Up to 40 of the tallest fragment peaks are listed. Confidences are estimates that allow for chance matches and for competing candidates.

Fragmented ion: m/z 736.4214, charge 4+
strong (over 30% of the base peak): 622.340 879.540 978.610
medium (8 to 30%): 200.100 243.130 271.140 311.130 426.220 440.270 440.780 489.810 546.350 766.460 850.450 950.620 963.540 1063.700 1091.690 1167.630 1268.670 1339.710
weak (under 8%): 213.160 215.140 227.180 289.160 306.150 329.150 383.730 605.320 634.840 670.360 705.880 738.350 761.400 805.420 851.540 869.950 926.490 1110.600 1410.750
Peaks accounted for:
289.16  y_2+
426.22  y_3+
622.34  y_5+
850.45  y_7+
963.54  y_8+
1110.60  y_9+
1167.63  y_10+
1268.67  y_11+
634.84  y_11++
1339.71  y_12+
670.36  y_12++
1410.75  y_13+
705.88  y_13++
805.42  y_15++
869.95  y_16++
926.49  y_17++
766.46  b_8+
383.73  b_8++
879.54  b_9+
440.27  b_9++
978.61  b_10+
489.81  b_10++
1091.69  b_11+
546.35  b_11++
605.32  y_5-NH3+
761.40  y_14-NH3++
851.54  a_9+
950.62  a_10+
1063.70  a_11+
213.16  int LV
271.14  int AQA
Proposed peptide: GLLRPGTALVLLEAQAATGFIIDPVHNR (prob. 99%)
Chemical formula: C133H220N38O37
Calculated monoisotopic mass: 2941.6502 Da
Precursor mass error: +2.2 ppm
Share of listed intensity explained: 89%
Backbone bonds with an ion: 16 of 27
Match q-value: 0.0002
Taxon: Rattus norvegicus
Order taken from the database: G1-A8, A14-Q15, I22-D23, P24-V25, N27-R28

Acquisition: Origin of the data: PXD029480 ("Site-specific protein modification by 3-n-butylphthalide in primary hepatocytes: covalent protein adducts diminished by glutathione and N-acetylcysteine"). The analysed material came from Rattus norvegicus. The study compares the hepatotoxicity of 3-n-butylphthalide and its major metabolites in primary human and rat hepatocytes, and maps covalent protein adducts formed by the reactive metabolite 3-OH-NBP. It also tests whether glutathione or N-acetylcysteine reduces these adducts. The single deposited run appears to be a control sample from rat hepatocytes. Proteins were subjected to digestion with trypsin. The mass spectrometer was Q Exactive HF-X.